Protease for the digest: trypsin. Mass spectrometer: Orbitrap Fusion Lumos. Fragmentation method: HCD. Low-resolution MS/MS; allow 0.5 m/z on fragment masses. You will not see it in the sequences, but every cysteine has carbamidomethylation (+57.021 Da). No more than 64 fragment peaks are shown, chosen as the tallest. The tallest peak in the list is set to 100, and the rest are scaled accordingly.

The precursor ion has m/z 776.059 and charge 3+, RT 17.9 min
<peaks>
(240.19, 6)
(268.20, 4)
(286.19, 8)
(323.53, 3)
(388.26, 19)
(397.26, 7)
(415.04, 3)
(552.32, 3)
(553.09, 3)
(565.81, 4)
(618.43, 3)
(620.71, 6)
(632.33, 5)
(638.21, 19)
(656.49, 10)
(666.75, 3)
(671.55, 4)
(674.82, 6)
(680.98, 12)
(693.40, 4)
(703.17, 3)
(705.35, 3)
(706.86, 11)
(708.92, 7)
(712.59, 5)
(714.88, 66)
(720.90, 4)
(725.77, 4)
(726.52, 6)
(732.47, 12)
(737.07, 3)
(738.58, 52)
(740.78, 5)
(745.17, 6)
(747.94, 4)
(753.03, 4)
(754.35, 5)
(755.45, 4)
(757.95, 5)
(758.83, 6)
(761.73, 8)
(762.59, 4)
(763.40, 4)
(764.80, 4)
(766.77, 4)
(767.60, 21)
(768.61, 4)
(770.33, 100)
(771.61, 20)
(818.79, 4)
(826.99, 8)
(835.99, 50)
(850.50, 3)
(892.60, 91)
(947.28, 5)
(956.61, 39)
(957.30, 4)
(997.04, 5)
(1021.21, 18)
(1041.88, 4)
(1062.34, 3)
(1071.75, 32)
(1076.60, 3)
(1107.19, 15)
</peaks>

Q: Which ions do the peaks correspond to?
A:
y6 2+	388.26
y11 2+	671.55
y12 2+ +A	706.86
y13 2+ +E	771.61
y14 2+ +E	835.99
y15 2+ +L	892.60
y16 2+ +K	956.61
y17 2+ +E	1021.21
y17 3+	680.98
y18 2+ +T	1071.75
y18 3+	714.88
y19 2+ +A	1107.19
y19 3+	738.58
b3 +IAT	286.19
b6 +EKL	656.49
b19 2+	1076.60
y19-H2O 3+	732.47
b3-H2O	268.20
b4-H2O	397.26
y16 3+ or b6-H2O	638.21
b14-H2O 2+ or b7-H2O	767.60
precursor-H2O 3+	770.33

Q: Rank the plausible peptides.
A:
1. IATEKLEEATHNVDESERVR, firm

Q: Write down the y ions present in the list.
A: y6, y11, y12, y13, y14, y15, y16, y17, y18 and y19.

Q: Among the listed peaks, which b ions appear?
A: b3, b6 and b19.